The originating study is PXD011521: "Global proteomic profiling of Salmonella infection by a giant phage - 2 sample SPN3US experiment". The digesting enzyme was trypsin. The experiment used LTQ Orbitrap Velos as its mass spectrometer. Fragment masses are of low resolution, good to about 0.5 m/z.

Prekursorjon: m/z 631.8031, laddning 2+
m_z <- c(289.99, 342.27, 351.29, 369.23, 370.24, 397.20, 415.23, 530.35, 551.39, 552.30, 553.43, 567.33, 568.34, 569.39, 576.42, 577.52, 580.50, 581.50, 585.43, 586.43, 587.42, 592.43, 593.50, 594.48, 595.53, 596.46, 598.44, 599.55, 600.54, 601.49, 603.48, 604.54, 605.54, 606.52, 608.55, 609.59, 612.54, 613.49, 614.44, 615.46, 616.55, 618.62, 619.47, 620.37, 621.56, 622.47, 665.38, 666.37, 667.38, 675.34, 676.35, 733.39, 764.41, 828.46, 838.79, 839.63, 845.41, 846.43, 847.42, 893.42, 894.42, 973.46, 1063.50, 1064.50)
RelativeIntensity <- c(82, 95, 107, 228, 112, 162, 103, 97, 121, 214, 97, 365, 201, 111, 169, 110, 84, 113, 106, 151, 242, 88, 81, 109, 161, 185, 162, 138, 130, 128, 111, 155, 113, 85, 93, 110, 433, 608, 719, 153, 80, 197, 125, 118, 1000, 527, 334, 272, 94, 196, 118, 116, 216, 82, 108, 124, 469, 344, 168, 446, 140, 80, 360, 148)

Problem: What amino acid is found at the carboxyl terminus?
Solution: The residue is arginine (R).

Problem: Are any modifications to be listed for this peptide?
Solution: Yes, record oxidation on M8.

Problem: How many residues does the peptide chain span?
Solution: It contains 11 residues.

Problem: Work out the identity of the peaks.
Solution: 342.27 = a4; 370.24 = b4; 552.30 = y4; 553.43 = y4 isotope; 596.46 = y10^2; 598.44 = b6; 665.38 = y5; 764.41 = y6; 893.42 = y7; 894.42 = y7 isotope; 973.46 = b9; 1063.50 = y9; 1064.50 = y9 isotope

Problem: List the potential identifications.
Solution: AQGIEVLM[Oxidation]DDR, 99%

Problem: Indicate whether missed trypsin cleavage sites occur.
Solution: Zero missed sites.